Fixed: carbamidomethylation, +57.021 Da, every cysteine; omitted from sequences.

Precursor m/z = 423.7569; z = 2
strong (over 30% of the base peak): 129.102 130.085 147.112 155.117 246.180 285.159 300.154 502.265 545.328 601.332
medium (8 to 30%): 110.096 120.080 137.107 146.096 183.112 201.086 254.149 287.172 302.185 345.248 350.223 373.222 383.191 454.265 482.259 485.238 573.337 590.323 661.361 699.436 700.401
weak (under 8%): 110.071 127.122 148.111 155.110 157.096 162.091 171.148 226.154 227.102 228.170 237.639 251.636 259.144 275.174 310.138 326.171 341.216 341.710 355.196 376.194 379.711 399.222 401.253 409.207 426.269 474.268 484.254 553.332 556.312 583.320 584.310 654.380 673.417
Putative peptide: [+26.0157]-FKAEVVK, probability 85%
Error: -2.2 ppm
Intensity explained: 72%
Backbone bonds with an ion: 6 of 6
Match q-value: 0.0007
Protein match: 4Fe-4S ferredoxin, iron-sulfur binding domain protein (Fjoh_1635, A5FJF2)
Position in protein: 328-334
Observed mass: 845.499 Da
Residues the ladder does not order: none
Annotation: {"imm(F)": 120.080, "y1-H2O": 129.102, "y1-NH3": 130.085, "a1": 146.096, "y1": 147.112, "internal-AE": 201.086, "y2-H2O": 228.170, "y2": 246.180, "b4²⁺": 251.636, "b2-NH3": 285.159, "internal-AEV": 300.154, "b2": 302.185, "y3": 345.248, "b3": 373.222, "internal-AEVV": 399.222, "a4": 474.268, "b4-H2O": 484.254, "b4-NH3": 485.238, "b4": 502.265, "y5": 545.328, "a5": 573.337, "b5-H2O": 583.320, "b5-NH3": 584.310, "b5": 601.332, "y6": 673.417, "b6": 700.401}

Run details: Sampled organism(s): Flavobacterium johnsoniae UW101. Sample details: strain: UW101; extract: SDS-PAGE gel bands, trypsin digest. Proteins were proteolysed with trypsin. Instrument of acquisition: Orbitrap Fusion Lumos.